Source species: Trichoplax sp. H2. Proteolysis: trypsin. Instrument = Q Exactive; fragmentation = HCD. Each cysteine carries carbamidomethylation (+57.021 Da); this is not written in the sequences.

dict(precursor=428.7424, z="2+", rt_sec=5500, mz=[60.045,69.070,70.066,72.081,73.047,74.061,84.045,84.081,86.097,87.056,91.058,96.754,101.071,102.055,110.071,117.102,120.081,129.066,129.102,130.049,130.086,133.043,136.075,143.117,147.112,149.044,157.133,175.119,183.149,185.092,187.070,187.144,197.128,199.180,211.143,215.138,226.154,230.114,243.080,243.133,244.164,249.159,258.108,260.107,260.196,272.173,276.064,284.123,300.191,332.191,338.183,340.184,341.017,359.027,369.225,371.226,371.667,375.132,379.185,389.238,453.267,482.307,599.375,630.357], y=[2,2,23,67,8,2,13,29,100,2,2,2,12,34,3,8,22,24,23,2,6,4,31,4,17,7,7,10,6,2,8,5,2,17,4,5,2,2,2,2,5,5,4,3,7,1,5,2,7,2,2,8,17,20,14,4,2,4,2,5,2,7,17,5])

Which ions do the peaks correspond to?
ion	m/z
y1	147.112
y2	260.196
y3	389.238
y5	599.375
y5^2+	300.191
b2	129.066
b3	258.108
y1-H2O	129.102
y1-NH3	130.086
y3-H2O	371.226
a2	101.071
a3	230.114
int(GEP)	284.123
int(EPI)	340.184
int(PIEL)	453.267
imm P	70.066
imm E-H2O	84.045
imm K-NH3	84.081
imm L/I	86.097
imm E	102.055

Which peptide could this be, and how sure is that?
AGEPIELK - 95%

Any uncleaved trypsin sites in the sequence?
Count: 0.